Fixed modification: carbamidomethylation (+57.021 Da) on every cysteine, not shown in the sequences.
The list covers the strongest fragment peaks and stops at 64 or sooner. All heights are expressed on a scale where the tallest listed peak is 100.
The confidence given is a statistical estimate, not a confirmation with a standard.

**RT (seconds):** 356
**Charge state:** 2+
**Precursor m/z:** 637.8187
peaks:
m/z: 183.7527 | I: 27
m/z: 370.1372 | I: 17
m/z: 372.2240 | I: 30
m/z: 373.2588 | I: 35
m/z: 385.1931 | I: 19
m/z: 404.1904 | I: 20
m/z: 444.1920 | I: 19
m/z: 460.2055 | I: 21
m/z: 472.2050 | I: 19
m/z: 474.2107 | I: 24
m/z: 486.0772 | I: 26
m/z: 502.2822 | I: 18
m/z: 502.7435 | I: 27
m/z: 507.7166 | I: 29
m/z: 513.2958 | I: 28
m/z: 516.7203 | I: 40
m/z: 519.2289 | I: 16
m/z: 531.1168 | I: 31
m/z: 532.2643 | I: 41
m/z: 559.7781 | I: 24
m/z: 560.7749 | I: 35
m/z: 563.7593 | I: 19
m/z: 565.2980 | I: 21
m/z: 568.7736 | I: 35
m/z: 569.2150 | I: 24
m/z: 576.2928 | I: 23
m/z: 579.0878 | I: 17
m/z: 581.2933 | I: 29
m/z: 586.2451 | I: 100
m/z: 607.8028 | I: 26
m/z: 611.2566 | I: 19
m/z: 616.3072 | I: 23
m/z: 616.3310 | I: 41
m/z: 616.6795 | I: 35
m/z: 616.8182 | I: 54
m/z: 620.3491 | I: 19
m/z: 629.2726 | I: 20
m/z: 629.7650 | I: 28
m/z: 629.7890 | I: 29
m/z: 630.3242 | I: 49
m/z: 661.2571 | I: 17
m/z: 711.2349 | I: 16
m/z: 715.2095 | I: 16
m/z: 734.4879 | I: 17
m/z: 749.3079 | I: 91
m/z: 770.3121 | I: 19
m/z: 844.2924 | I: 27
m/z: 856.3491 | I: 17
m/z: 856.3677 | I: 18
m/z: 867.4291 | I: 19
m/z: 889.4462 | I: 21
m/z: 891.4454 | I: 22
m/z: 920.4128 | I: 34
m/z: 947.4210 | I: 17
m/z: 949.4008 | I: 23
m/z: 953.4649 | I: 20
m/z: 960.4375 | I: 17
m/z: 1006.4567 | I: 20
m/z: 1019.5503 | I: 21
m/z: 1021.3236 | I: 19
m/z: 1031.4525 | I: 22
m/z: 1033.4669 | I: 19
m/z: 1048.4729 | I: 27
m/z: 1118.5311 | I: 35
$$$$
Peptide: ILQK[+43.0058]YNHCR
Confidence: 0.90
Modifications: carbamylation on K4; Chemical formula: C54H87N19O15S; Theoretical neutral mass: 1273.6350 Da; Intensity explained: 20%; Bonds covered: 6 of 8; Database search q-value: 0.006; Measured neutral mass: 1273.623 Da
Ions assigned: y4 = 586.2451, y5 = 749.3079, y6 = 920.4128, y8^2 = 581.2933, y7 = 1048.4729, y4-17 = 569.2150, y7-17 = 1031.4525, y3 = 472.2050

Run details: Peptides were generated by digestion with trypsin. Recorded on timsTOF Pro.